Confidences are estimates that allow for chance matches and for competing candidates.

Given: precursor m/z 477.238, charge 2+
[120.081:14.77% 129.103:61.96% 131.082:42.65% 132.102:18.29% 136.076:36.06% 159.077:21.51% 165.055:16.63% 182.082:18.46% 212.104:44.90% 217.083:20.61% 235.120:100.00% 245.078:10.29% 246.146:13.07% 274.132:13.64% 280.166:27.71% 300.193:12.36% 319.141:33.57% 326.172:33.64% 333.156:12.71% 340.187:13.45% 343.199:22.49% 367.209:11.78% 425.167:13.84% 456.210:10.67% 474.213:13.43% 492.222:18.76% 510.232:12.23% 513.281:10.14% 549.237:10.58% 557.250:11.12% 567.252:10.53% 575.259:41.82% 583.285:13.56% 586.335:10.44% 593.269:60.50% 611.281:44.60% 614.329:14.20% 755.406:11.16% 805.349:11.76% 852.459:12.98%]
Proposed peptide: HPSSTTPNL - almost certain
Mods: none
Calculated mass: 952.4614 Da
Protein: Arylsulfatase A (ARSA, P15289)
Position in protein: 41-49
Protein's organism: Homo sapiens
Precursor neutral mass: 952.461 Da
Residues whose order the peaks leave open: H1-P2, S3-T5
Peak identities: y1 = 132.102 | b2 = 235.120 | y2 = 246.146 | y3-NH3 = 326.172 | y3 = 343.199 | b5-H2O = 492.222 | b5 = 510.232 | a6 = 583.285 | b6-H2O = 593.269 | b6 = 611.281 | b8-NH3 = 805.349

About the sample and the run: The biological source of the sample is Homo sapiens. Sample conditions: material: lung tumor tissue; clinical group: non-small cell lung carcinoma; extract: MHC class I immunoprecipitation (W6/32), eluted peptides. No protease digestion was performed before the peptides were measured. Spectrometer: orbitrap.